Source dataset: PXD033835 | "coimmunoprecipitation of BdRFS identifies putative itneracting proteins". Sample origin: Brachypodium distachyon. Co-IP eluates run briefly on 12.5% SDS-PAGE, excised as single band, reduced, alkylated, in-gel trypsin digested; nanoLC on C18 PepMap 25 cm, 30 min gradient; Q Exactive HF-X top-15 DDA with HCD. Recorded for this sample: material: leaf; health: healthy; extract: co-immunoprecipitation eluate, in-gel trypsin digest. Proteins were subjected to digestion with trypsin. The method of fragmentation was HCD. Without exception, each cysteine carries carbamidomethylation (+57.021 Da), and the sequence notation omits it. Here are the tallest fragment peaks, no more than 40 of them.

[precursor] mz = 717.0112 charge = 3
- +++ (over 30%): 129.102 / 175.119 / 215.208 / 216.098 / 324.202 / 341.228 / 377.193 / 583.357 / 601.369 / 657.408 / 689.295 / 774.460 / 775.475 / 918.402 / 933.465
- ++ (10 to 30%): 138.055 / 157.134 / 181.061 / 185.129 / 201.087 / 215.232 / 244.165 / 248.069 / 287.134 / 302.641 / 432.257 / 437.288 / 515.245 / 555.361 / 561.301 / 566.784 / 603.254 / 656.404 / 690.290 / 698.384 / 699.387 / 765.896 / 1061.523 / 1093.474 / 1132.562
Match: SCENKAEVVAQDEKESGLR
Confidence in the match: confident
Modifications: only the fixed ones; Molecular formula: C86H145N27O35S; Error: +0.0 ppm; Matched intensity: 23%; Bonds covered: 10 of 18; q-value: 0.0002; Protein: 3-dehydroquinate synthase, chloroplastic (LOC100834750, I1ISA6); Residues: 299-317; Protein's organism: Brachypodium distachyon; Observed mass: 2148.012 Da; Stretches of unproven order: S1-C2, E3-K5, E7-V8, D12-K14, S16-L18
Peak assignments:
ion	m/z
y1	175.12
b2	248.07
y4	432.26
y5	561.30
y10^2	566.78
b6	690.29
y14^2	765.90
b8	918.40
y8	933.47
y9	1061.52
y10	1132.56